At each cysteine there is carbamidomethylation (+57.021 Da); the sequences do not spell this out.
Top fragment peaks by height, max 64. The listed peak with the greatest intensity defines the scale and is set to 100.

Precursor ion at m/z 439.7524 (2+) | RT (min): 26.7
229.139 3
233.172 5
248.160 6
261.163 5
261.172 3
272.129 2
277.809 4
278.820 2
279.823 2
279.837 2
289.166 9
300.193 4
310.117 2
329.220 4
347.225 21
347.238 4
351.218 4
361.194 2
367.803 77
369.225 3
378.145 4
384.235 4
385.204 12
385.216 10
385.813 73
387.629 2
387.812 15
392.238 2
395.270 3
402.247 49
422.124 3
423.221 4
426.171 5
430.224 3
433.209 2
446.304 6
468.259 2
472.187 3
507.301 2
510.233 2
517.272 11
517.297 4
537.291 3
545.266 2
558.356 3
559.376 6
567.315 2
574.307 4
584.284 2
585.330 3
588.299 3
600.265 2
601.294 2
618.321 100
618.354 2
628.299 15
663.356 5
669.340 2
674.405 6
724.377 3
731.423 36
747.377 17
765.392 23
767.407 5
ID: FGDLVVTK 90%
PTMs: none
Elemental formula: C41H67N9O12
Error: -0.8 ppm
Explained intensity: 14%
Bond coverage: 6 of 7
Protein match: Small ribosomal subunit protein uS7 (rpsG, B8H415)
Residues: 18-25
Marked peaks:
229.139 3 unknown
233.172 5 unknown
248.160 6 y2
261.163 5 unknown
261.172 3 unknown
272.129 2 unknown
277.809 4 unknown
278.820 2 unknown
279.823 2 unknown
279.837 2 unknown
289.166 9 unknown
300.193 4 unknown
310.117 2 unknown
329.220 4 y3-H2O
347.225 21 y3
347.238 4 unknown
351.218 4 unknown
361.194 2 unknown
367.803 77 unknown
369.225 3 unknown
378.145 4 unknown
384.235 4 unknown
385.204 12 unknown
385.216 10 unknown
385.813 73 unknown
387.629 2 unknown
387.812 15 unknown
392.238 2 unknown
395.270 3 unknown
402.247 49 unknown
422.124 3 unknown
423.221 4 unknown
426.171 5 unknown
430.224 3 unknown
433.209 2 b4
446.304 6 y4
468.259 2 unknown
472.187 3 unknown
507.301 2 unknown
510.233 2 unknown
517.272 11 unknown
517.297 4 unknown
537.291 3 unknown
545.266 2 unknown
558.356 3 unknown
559.376 6 y5
567.315 2 unknown
574.307 4 unknown
584.284 2 unknown
585.330 3 unknown
588.299 3 unknown
600.265 2 unknown
601.294 2 unknown
618.321 100 unknown
618.354 2 unknown
628.299 15 unknown
663.356 5 unknown
669.340 2 unknown
674.405 6 y6
724.377 3 unknown
731.423 36 y7
747.377 17 unknown
765.392 23 unknown
767.407 5 unknown

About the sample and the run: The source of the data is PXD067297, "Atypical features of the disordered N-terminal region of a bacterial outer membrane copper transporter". The sample under study is from Caulobacter vibrioides NA1000. Recorded for this sample: strain: NA1000; medium: PYE. Proteolysis: trypsin. Source instrument: timsTOF Pro.